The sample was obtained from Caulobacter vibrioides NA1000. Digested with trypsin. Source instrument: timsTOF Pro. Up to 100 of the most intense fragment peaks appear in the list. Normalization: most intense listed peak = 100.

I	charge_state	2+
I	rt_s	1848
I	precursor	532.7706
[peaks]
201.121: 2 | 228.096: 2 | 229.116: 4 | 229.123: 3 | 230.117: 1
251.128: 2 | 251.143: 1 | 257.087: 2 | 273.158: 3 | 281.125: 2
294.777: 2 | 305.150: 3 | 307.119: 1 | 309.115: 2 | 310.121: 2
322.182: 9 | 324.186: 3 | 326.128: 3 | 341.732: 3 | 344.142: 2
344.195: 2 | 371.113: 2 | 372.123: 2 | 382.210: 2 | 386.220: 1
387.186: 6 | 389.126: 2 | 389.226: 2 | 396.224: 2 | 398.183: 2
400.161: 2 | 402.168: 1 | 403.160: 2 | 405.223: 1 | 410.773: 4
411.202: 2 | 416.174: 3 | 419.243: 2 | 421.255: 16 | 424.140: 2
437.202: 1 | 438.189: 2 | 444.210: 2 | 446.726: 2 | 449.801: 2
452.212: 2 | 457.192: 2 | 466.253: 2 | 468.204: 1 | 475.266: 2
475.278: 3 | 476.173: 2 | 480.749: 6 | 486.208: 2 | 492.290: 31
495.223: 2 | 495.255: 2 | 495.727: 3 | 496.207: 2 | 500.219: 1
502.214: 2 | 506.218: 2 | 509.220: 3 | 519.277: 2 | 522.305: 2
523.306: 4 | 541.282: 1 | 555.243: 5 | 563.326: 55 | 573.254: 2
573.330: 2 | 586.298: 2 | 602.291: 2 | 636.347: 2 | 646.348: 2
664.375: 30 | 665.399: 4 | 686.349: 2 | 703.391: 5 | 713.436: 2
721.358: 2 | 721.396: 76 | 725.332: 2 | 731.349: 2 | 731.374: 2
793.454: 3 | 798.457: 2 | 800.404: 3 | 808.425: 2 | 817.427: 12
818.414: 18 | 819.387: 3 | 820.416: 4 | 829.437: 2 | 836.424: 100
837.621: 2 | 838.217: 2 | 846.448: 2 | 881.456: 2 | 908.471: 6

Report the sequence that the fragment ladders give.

Precursor (2+) at m/z 532.7706: neutral mass 1063.527 Da.

Start at 19.018 (water plus a proton) and follow the y series from the C-terminus:
y2 322.182: +303.164 = possibly F + R (order not shown)
y3 421.255: +99.073 = V
y4 492.290: +71.035 = A
y5 563.326: +71.036 = A
y6 664.375: +101.049 = T
y7 721.396: +57.021 = G
y8 836.424: +115.028 = D
Mass difference, last y ion to MH+: 228.11 = possibly D + L/I, or E + V, or M + P (order not shown)

The b ladder begins at 1.007 (a proton) and is read from the N-terminus:
b2 229.116: +228.109 = possibly D + L/I, or E + V, or M + P (order not shown)
b3 344.142: +115.026 = D
b5 502.214: +158.072 = possibly A + S, or G + T (order not shown)
b6 573.254: +71.040 = A

Reading, N- to C-terminus: <228.109>DGTAAV<303.164> (unresolved stretches are given as masses).

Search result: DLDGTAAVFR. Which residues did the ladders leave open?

228.109 = DL (calculated 228.111)
303.164 = FR (calculated 303.170)
Its calculated mass is 1063.530 Da, and the precursor gives 1063.527.

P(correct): 0.99
Peak labels:
y2 322.18
y3 421.26
y4 492.29
y5 563.33
y6 664.38
y7 721.40
y8 836.42
y9^2 475.27
b2 229.12
b3 344.14
b5 502.21
b6 573.25
y7-H2O 703.39
y8-H2O 818.41
y8-NH3 819.39
y9-H2O^2 466.25
b3-H2O 326.13
b6-H2O 555.24
a2 201.12
internal LDGT 387.19
b2 13C 230.12